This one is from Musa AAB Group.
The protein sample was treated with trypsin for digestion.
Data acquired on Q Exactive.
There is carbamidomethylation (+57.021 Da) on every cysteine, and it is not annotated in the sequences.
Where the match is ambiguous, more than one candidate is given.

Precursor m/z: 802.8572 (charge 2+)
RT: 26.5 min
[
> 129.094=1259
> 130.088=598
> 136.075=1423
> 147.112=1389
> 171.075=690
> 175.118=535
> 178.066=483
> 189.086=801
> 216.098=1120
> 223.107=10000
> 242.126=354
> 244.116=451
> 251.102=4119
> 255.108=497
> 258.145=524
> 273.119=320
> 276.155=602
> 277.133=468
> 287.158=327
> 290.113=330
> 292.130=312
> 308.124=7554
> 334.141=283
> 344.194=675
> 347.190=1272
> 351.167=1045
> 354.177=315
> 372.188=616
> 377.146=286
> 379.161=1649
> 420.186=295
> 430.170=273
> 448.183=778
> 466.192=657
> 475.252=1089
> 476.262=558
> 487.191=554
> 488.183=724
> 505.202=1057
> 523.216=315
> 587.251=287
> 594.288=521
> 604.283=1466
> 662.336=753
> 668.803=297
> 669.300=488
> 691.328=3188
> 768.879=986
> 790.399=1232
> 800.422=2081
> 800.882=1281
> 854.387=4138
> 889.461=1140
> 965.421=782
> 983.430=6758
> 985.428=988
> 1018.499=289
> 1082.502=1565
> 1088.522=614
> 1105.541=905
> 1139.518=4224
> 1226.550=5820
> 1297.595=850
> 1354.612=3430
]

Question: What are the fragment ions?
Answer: 130.088 = y1-NH3, 136.075 = immonium Y, 147.112 = y1, 216.098 = internal-GAS, 223.107 = a2, 251.102 = b2, 258.145 = y2-H2O, 273.119 = internal-GASG, 276.155 = y2, 290.113 = b3-H2O, 292.130 = internal-YGA, 308.124 = b3, 347.190 = y3, 351.167 = a4, 379.161 = b4, 448.183 = b5-H2O, 466.192 = b5, 475.252 = y4, 505.202 = b6-H2O, 523.216 = b6, 668.803 = y13-H2O^2, 669.300 = y13-NH3^2, 691.328 = y6, 854.387 = y7, 965.421 = y8-H2O, 983.430 = y8, 1082.502 = y9, 1139.518 = y10, 1226.550 = y11, 1297.595 = y12, 1354.612 = y13

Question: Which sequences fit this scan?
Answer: SYGASGVEYSEQAEK
Probability: 0.99
Could also be: none

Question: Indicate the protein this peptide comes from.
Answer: Formate--tetrahydrofolate ligase (GSMUA_331900.1, A0A804L1P5, Musa acuminata), residues 534 to 548; the same sequence is also encoded elsewhere (other genes: 1).

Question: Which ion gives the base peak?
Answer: The ion a2 gives the peak at m/z 223.107; it corresponds to the first 2 residues (SY), charge 1+, minus CO.